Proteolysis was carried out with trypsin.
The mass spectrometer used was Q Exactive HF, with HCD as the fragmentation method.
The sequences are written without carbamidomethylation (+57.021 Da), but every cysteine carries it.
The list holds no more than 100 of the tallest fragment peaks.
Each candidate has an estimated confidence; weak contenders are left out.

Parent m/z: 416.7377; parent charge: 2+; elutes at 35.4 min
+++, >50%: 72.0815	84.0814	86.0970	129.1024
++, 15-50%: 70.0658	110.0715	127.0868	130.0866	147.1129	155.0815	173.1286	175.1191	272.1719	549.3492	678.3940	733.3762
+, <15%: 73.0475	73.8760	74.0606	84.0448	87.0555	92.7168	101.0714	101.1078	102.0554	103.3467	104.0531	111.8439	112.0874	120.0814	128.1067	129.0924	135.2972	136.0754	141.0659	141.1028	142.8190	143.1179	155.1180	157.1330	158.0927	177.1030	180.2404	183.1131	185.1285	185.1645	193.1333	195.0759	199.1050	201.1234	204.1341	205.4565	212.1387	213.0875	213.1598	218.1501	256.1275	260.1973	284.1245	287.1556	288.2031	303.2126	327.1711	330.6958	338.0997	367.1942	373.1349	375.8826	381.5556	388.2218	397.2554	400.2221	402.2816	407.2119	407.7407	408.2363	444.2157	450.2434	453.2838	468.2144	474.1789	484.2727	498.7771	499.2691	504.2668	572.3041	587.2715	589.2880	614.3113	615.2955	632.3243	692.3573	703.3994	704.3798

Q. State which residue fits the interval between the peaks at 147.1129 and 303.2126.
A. Gap: 156.0997 | Match: arginine (R) | Residue mass: 156.1011

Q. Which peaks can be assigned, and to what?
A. 70.0658 P immonium; 72.0815 V immonium; 84.0448 E-H2O immonium; 84.0814 K-NH3 immonium; 101.1078 K immonium; 102.0554 E immonium; 112.0874 R-NH3 immonium; 120.0814 F immonium; 127.0868 a2; 129.1024 y1-H2O; 130.0866 y1-NH3; 147.1129 y1; 155.0815 b2; 256.1275 a3; 284.1245 b3; 303.2126 y2; 330.6958 y5-H2O 2+; 388.2218 y6 2+; 402.2816 y3; 549.3492 y4; 678.3940 y5

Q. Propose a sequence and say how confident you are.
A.
1) GPEFVRK, probability 0.99

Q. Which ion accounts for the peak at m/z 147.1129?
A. Identity of m/z 147.1129: y1 - the last residue (K), charge 1+.

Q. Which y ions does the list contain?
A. y1, y2, y3, y4, y5 and y6.